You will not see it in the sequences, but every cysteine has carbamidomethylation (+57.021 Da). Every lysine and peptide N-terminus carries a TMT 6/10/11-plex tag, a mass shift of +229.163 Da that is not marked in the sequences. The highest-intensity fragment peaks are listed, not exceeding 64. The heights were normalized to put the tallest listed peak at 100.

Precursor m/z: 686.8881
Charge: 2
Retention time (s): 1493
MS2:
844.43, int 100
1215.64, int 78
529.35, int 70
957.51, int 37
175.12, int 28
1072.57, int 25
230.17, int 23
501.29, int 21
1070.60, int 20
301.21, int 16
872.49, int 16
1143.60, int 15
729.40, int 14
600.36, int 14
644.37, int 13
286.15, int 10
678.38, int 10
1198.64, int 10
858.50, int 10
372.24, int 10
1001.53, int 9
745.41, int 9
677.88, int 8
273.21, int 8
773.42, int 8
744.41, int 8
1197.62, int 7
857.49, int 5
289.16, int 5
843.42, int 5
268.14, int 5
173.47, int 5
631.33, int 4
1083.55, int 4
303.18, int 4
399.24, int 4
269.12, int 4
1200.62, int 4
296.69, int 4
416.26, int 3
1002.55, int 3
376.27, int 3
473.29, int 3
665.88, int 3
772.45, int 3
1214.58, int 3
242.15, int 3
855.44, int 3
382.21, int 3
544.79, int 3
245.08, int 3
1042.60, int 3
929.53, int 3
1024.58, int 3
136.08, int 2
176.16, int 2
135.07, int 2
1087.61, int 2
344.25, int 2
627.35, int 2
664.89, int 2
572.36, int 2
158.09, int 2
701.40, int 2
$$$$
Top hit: AAEVEDLLQR (prob. 0.99)
Molecular formula: C56[13C]4H102N15[15N]O20; Calculated mass: 1371.7561 Da; Error: +4.0 ppm; Share of listed intensity explained: 69%; Cleavages seen: 9 of 9; Stretches of unproven order: none
Interpreted peaks:
844.43	b6
529.35	y4
957.51	b7
175.12	y1
1072.57	y9
230.17	cleaved tag
501.29	b3
1070.60	b8
301.21	b1
872.49	y7
729.40	b5
600.36	b4
644.37	y5
286.15	y2-NH3
678.38	precursor-NH3^2
372.24	b2
1001.53	y8
677.88	precursor-H2O^2
273.21	a1
773.42	y6
303.18	y2
399.24	y3-NH3
416.26	y3
473.29	a3
242.15	int LQ
245.08	int ED
1042.60	a8
344.25	a2
627.35	y5-NH3
572.36	a4
158.09	y1-NH3
701.40	a5

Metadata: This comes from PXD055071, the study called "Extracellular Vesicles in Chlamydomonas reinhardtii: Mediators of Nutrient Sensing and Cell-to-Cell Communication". Sampled organism(s): Chlamydomonas reinhardtii. The sample: material: extracellular vesicles from culture medium. Digested with trypsin. Run on Orbitrap Fusion, fragmented with HCD.